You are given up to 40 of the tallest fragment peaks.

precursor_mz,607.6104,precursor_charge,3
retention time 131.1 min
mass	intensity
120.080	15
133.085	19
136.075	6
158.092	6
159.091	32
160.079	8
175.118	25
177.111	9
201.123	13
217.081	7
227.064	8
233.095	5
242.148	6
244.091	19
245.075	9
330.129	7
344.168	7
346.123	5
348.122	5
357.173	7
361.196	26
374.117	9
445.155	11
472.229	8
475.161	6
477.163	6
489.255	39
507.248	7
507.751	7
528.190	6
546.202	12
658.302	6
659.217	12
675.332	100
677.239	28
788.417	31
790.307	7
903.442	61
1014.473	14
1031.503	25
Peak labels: 675.332 y4+, 903.442 y6+, 489.255 y3+, 159.091 imm W, 788.417 y5+, 677.239 b6+, 361.196 y2+, 1031.503 y7+, 175.118 y1+, 244.091 int(QD), 1014.473 y7-NH3+, 445.155 int(DQ(deam)EA), 374.117 int(DQ(deam)E), 245.075 int(DQ(deam)), 472.229 y3-NH3+, 330.129 int(Q(deam)EA), 357.173 int(IQD), 507.751 y7-H2O++ isotope, 217.081 int(TD), 344.168 y2-NH3+, 507.248 y7-H2O++, 658.302 y4-NH3+, 242.148 int(IQ), 158.092 y1-NH3+, 477.163 b4+, 346.123 int(TDQ(deam)), 348.122 b3+, 233.095 b2+
Candidates, best first:
  MTDQ(deam)EAIQDLWQWR 99%
Modifications: deamidation on Q4
Molecular formula: C80H117N21O26S
Matched intensity: 81%
Cleavages seen: 11 of 13
From protein: Nucleophosmin (NPM1, P06748)

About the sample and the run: The sample was obtained from Homo sapiens. The sample: run type: fraction series; strain: HEK293; material: cells; dose: 1 mg peptide; fraction: 01. Enzymatic digestion was performed using trypsin. Peptides were fragmented with HCD.